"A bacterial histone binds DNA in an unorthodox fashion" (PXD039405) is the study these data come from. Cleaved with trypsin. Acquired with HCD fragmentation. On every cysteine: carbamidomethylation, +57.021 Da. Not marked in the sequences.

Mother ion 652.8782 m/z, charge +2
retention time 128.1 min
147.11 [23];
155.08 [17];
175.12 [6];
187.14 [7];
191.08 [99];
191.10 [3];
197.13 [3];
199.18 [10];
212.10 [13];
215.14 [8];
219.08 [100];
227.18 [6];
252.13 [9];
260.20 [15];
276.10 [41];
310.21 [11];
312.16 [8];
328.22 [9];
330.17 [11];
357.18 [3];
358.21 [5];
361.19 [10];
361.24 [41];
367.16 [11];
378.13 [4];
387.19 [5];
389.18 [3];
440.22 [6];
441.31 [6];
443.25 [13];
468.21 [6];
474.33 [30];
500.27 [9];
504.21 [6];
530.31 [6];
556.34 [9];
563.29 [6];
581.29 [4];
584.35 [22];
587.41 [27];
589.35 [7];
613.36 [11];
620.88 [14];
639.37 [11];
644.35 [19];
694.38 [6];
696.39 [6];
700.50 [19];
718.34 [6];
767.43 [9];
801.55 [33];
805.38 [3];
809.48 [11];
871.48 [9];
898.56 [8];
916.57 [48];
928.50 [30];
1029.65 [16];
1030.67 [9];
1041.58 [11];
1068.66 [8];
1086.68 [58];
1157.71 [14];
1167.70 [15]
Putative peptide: M(+15.99)AGLDTLLLTIK 99%
Modified residues: oxidation on M1
Molecular formula: C58H105N13O18S
Precursor mass error: -0.2 ppm
Bond coverage: 11 of 11
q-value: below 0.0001
Source protein: Flagellar assembly protein FliH (B9G79_02460, A0A1Z3N4W5)
Residues: 117-128
Stretches of unproven order: none
Matched peaks: 147.11: y1, 155.08: b2-CH4SO, 187.14: int. TL-CO, 191.08: a2, 197.13: int. TL-H2O, 199.18: int. LL-CO, 212.10: b3-CH4SO, 215.14: int. TL, 219.08: b2, 227.18: int. LL, 260.20: y2, 276.10: b3, 310.21: int. TLL-H2O, 312.16: int. LDT-H2O, 328.22: int. TLL, 330.17: int. LDT, 357.18: int. AGLD, 361.19: a4, 361.24: y3, 387.19: int. GLDT, 389.18: b4, 441.31: int. TLLL, 443.25: int. LDTL, 474.33: y4, 504.21: b5, 587.41: y5, 620.88: parent-CH4SO(2+), 700.50: y6, 718.34: b7, 767.43: b8-CH4SO, 801.55: y7, 898.56: y8-H2O, 916.57: y8, 1029.65: y9, 1068.66: y10-H2O, 1086.68: y10, 1157.71: y11